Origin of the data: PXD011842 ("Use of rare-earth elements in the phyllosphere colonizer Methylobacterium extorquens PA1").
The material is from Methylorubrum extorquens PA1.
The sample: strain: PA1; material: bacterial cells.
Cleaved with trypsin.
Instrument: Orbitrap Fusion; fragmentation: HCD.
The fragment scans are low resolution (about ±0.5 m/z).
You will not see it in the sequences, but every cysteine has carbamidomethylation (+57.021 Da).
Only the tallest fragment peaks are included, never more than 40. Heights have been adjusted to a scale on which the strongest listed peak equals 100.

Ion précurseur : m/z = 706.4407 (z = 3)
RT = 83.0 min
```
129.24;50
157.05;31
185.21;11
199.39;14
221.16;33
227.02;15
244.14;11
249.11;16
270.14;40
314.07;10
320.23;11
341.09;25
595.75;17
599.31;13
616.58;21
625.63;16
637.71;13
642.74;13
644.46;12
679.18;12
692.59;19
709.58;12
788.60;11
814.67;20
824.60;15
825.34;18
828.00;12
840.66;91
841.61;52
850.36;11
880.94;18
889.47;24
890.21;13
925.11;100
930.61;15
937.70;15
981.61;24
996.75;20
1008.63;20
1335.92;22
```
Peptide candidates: {"(carb)-LLAEGKKPIQGVPVLLGITK": "40%", "none of these": "60%"}
Measured neutral mass: 2116.300 Da
Peak assignments: a_1 or y_1-H2O (129.24) | b_1 (157.05) | b_2 (270.14) | b_3 (341.09) | y_6 (644.46) | b_13-H2O++ (679.18) | y_16++ (824.60) | y_8 (840.66) | y_8 isotope (841.61) | b_16++ (850.36) | y_17++ (889.47) | y_10 (996.75)